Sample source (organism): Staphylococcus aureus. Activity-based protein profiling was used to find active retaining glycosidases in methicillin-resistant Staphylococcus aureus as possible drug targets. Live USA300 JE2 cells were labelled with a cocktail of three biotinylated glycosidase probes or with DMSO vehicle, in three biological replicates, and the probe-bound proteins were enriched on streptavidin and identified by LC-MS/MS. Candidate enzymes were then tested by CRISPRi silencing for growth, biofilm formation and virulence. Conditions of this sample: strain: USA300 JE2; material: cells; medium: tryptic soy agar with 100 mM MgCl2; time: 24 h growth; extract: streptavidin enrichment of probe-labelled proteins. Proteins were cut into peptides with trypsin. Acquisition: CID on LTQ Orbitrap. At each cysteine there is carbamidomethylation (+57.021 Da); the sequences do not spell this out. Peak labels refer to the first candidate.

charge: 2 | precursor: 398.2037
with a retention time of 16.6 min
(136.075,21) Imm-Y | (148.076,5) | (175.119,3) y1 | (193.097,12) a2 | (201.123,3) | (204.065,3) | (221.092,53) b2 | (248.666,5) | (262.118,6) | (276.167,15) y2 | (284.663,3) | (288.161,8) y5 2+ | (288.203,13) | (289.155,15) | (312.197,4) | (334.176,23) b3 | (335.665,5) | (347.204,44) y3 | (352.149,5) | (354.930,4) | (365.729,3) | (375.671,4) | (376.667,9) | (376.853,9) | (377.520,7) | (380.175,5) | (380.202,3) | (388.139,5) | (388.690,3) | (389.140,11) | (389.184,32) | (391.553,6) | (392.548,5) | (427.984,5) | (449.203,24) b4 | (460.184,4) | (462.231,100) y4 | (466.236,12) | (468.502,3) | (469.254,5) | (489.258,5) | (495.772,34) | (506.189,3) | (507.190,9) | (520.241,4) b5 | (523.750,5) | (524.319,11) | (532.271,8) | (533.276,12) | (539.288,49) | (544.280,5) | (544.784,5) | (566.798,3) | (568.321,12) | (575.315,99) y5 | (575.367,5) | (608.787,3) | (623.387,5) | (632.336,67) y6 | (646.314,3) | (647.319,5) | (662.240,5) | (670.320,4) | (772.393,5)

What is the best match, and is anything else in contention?
YGLDATR
P(correct): 99%

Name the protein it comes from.
Methionine--tRNA ligase (metG, P67578), residues 326 to 332.

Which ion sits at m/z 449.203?
The ion observed at m/z 449.203 is b4. It represents the first 4 residues (YGLD), charge 1+.